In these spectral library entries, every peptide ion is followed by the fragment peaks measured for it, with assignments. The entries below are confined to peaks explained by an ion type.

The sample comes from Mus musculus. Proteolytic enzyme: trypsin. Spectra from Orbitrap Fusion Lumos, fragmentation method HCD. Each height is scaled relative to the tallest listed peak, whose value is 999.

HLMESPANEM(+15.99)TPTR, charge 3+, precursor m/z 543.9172
141.1021, 61 [int. PA-CO]
169.0971, 46 [int. PA]
175.1188, 194 [y1+]
187.1133, 72 [y3++]
223.1553, 426 [a2+]
226.0820, 60 [int. NE-H2O]
244.0926, 54 [int. NE]
251.1502, 754 [b2+]
276.1666, 71 [y2+]
283.1401, 104 [int. PAN]
290.6312, 47 [b5-H2O++]
356.1929, 196 [y3-NH3+]
364.1803, 317 [b3-H2O+]
373.2194, 645 [y3+]
382.1908, 199 [b3+]
457.2407, 88 [y4-NH3+]
474.2671, 476 [y4+]
493.2230, 44 [b4-H2O+]
511.2333, 310 [b4+]
557.3043, 372 [y5-CH4SO+]
570.2701, 110 [a5+]
580.2548, 840 [b5-H2O+]
598.2654, 999 [b5+]
603.2917, 48 [y5-H2O+]
621.3024, 292 [y5+]
686.3464, 295 [y6-CH4SO+]
732.3344, 67 [y6-H2O+]
738.3602, 80 [a7+]
748.3426, 46 [b7-H2O+]
750.3447, 163 [y6+]
766.3544, 279 [b7+]
800.3892, 492 [y7-CH4SO+]
846.3750, 46 [y7-H2O+]
847.3611, 66 [y7-NH3+]
864.3870, 274 [y7+]
871.4261, 164 [y8-CH4SO+]
880.3973, 80 [b8+]
918.3972, 43 [y8-NH3+]
935.4246, 73 [y8+]
1009.4395, 59 [b9+]
Confidence: secure, 99%

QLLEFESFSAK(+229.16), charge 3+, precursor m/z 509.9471
120.0808, 999 [immonium F]
159.0765, 23 [int. SA]
199.1806, 22 [int. LL-CO]
207.1130, 139 [int. SF-CO]
214.1552, 112 [a2+]
215.1391, 32 [int. LE-CO]
217.0973, 23 [int. SF-H2O]
224.1395, 99 [b2-H2O+]
225.1234, 24 [b2-NH3+]
227.1755, 27 [int. LL]
230.1703, 144 [whole tag]
235.1078, 40 [int. SF]
242.1500, 105 [b2+]
243.1340, 148 [int. LE]
249.1235, 77 [int. EF-CO]
259.1079, 47 [int. EF-H2O]
277.1186, 87 [int. EF]
337.2238, 62 [b3-H2O+]
338.2078, 99 [b3-NH3+]
346.1401, 49 [int. FES-H2O]
355.2345, 101 [b3+]
356.2185, 26 [int. LLE]
359.2496, 18 [y1-NH3+]
364.1508, 32 [int. FES]
376.2762, 711 [y1+]
390.2027, 45 [int. LEF]
447.3134, 668 [y2+]
466.2664, 162 [b4-H2O+]
467.2503, 57 [b4-NH3+]
484.2770, 79 [b4+]
516.3350, 64 [y3-H2O+]
519.2453, 17 [int. LEFE]
534.3455, 978 [y3+]
613.3347, 73 [b5-H2O+]
631.3456, 33 [b5+]
663.4031, 36 [y4-H2O+]
681.4136, 116 [y4+]
742.3776, 62 [b6-H2O+]
750.4352, 50 [y5-H2O+]
760.3877, 20 [b6+]
768.4455, 90 [y5+]
829.4090, 46 [b7-H2O+]
879.4769, 22 [y6-H2O+]
Confidence: secure, 99%

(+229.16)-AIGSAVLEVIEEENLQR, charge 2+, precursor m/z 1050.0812
175.1188, 312 [y1+]
230.1700, 816 [whole tag]
243.1337, 104 [int. LE]
273.2125, 430 [a1+]
286.1509, 98 [y2-NH3+]
301.2073, 999 [b1+]
303.1776, 69 [y2+]
342.2024, 73 [int. VLE]
386.2967, 236 [a2+]
414.2916, 466 [b2+]
416.2617, 100 [y3+]
471.3130, 266 [b3+]
513.2782, 131 [y4-NH3+]
530.3049, 358 [y4+]
530.3506, 151 [a4+]
558.3452, 438 [b4+]
601.3875, 224 [a5+]
611.3716, 106 [b5-H2O+]
629.3823, 750 [b5+]
659.3470, 331 [y5+]
700.4558, 129 [a6+]
728.4507, 790 [b6+]
788.3903, 420 [y6+]
841.5350, 430 [b7+]
917.4319, 185 [y7+]
970.5771, 834 [b8+]
1030.5170, 292 [y8+]
1041.0758, 135 [precursor-H2O++]
1069.6455, 498 [b9+]
1129.5848, 511 [y9+]
1182.7299, 190 [b10+]
1240.6205, 76 [y10-H2O+]
1258.6283, 386 [y10+]
1311.7725, 156 [b11+]
1371.7114, 700 [y11+]
1440.8135, 93 [b12+]
1470.7802, 406 [y12+]
1541.8176, 288 [y13+]
1628.8492, 250 [y14+]
1685.8705, 956 [y15+]
1798.9546, 525 [y16+]
Confidence: secure, 99%

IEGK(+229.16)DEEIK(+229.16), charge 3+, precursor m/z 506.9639
215.1390, 73 [a2+]
230.1701, 334 [whole tag]
243.1339, 46 [b2+]
359.2491, 23 [y1-NH3+]
376.2759, 999 [y1+]
489.3601, 141 [y2+]
530.3141, 57 [int. GK(+229.16)D]
544.3294, 52 [int. EGK(+229.16)]
600.3922, 28 [y3-H2O+]
618.4031, 92 [y3+]
629.8737, 30 [y7-H2O++]
638.8799, 205 [y7++]
659.3567, 74 [int. EGK(+229.16)D]
694.3950, 30 [y8-H2O++]
703.4006, 87 [y8++]
729.4338, 24 [y4-H2O+]
747.4462, 50 [y4+]
862.4743, 43 [y5+]
Confidence: secure, 99%

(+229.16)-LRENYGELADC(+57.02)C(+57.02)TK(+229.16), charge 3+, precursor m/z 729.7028
133.0427, 183 [immonium C(cam)]
136.0753, 228 [immonium Y]
230.1697, 869 [whole tag]
376.2751, 799 [y1+]
477.3226, 903 [y2+]
481.7659, 198 [b6++]
482.3272, 112 [b2-NH3+]
546.2871, 780 [b7++]
546.7886, 999 [b7++ iso1]
602.8288, 291 [b8++]
603.3308, 338 [b8++ iso1]
637.3530, 656 [y3+]
695.8613, 316 [b10++]
725.4122, 259 [b4-NH3+]
797.3832, 602 [y4+]
888.4748, 106 [b5-NH3+]
912.4092, 439 [y5+]
945.4977, 155 [b6-NH3+]
983.4457, 407 [y6+]
1063.5701, 262 [a7+]
1064.5731, 298 [a7+ iso1]
1074.5392, 313 [b7-NH3+]
1091.5656, 557 [b7+]
1092.5676, 587 [b7+ iso1]
1204.6476, 121 [b8+]
1390.7133, 152 [b10+]
Confidence: secure, 99%

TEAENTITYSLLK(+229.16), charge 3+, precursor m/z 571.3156
136.0756, 358 [immonium Y]
173.0920, 20 [int. EA-CO]
173.1284, 65 [int. SL-CO]
198.0873, 40 [int. NT-H2O]
201.0869, 47 [int. EA]
201.1233, 23 [int. SL]
203.1026, 171 [a2+]
216.0979, 58 [int. NT]
230.1701, 130 [whole tag]
231.0975, 162 [b2+]
237.1232, 108 [int. TY-CO]
244.0926, 22 [int. EN]
265.1183, 33 [int. TY]
284.1241, 23 [b3-H2O+]
302.1348, 66 [b3+]
315.1300, 44 [int. AEN]
327.1301, 55 [int. ENT-H2O]
334.1399, 92 [int. TYS-H2O]
345.1407, 23 [int. ENT]
352.1503, 24 [int. TYS]
376.2758, 819 [y1+]
413.1668, 22 [b4-H2O+]
416.1779, 40 [int. AENT]
431.1775, 40 [b4+]
489.3600, 999 [y2+]
527.2098, 42 [b5-H2O+]
545.2201, 47 [b5+]
602.4440, 244 [y3+]
628.2574, 128 [b6-H2O+]
629.2421, 33 [b6-NH3+]
646.2678, 103 [b6+]
671.4653, 27 [y4-H2O+]
689.4758, 329 [y4+]
741.3414, 39 [b7-H2O+]
742.3275, 20 [b7-NH3+]
834.5284, 21 [y5-H2O+]
842.3887, 29 [b8-H2O+]
852.5390, 139 [y5+]
935.5764, 31 [y6-H2O+]
953.5862, 125 [y6+]
Confidence: secure, 99%